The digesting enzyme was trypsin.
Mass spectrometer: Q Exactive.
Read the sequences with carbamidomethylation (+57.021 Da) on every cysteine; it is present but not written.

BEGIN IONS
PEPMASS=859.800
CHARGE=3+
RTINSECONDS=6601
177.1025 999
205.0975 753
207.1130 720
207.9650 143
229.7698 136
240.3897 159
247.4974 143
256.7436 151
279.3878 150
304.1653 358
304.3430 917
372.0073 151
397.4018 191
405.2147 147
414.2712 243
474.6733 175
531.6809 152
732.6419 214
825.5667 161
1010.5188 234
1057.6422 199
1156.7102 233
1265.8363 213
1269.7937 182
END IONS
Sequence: GFVSTGGLETTEEIVAMLSLKPGLK
Reliability: 90%
Modified residues: none
Molecular formula: C115H193N27O37S
Calculated mass: 2576.3771 Da
Neutral mass: 2576.378 Da
Annotation: 177.1025 = a(2) | 205.0975 = b(2) | 304.1653 = b(3) | 414.2712 = y(4) | 1156.7102 = y(11) | 1057.6422 = y(10) | 1269.7937 = y(12)